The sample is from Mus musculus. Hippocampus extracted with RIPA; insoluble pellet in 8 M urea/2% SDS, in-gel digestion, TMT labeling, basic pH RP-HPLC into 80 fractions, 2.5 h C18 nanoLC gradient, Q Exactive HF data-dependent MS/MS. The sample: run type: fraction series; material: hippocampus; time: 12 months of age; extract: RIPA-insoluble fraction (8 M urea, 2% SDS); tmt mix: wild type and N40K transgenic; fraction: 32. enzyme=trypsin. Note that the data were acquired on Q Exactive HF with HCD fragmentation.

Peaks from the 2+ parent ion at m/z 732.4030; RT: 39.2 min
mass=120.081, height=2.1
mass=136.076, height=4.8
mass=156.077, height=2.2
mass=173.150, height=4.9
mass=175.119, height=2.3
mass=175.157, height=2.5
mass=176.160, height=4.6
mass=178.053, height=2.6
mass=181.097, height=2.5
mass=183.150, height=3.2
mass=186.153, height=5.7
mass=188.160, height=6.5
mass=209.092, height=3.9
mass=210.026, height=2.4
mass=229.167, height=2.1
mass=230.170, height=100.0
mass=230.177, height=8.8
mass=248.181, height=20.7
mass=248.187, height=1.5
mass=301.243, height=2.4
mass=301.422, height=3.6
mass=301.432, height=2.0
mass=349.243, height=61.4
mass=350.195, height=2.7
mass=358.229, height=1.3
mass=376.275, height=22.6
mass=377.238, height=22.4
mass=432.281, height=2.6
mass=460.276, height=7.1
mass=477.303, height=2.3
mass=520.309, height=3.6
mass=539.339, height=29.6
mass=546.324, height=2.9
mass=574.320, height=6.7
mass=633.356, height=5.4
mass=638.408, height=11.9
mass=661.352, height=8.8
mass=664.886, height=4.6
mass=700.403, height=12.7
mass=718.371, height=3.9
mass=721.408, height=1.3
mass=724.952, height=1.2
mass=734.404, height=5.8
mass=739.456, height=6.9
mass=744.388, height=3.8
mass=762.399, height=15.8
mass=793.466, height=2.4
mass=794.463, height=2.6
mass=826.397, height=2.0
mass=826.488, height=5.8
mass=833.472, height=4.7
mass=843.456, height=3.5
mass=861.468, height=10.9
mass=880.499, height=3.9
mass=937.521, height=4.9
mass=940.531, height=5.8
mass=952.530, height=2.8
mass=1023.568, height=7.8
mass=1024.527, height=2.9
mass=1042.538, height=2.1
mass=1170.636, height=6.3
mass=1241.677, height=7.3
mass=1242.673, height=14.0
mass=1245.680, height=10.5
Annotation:
m/z 376.275: y1
m/z 539.339: y2
m/z 638.408: y3
m/z 739.456: y4
m/z 826.488: y5
m/z 940.531: y6
m/z 377.238: b1
m/z 826.397: b5
m/z 1023.568: y7-CH4SO
m/z 460.276: b2-CH4SO
m/z 574.320: b3-CH4SO
m/z 661.352: b4-CH4SO
m/z 762.399: b5-CH4SO
m/z 861.468: b6-CH4SO
m/z 1024.527: b7-CH4SO
m/z 349.243: a1
m/z 700.403: p-CH4SO 2+
m/z 120.081: Imm-F
m/z 136.076: Imm-Y
m/z 230.170: cleaved tag
Possible sequences:
1. [TMT6plex]-FM[Oxidation]NSTVYK[TMT6plex]: 99%
Modified residues: a TMT 6/10/11-plex tag on the N-terminus, oxidation on M2 and a TMT 6/10/11-plex tag on K8
Precursor error: +1.3 ppm
Matched intensity: 65%
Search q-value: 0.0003
Protein's organism: Mus musculus
Precursor neutral mass: 1462.791 Da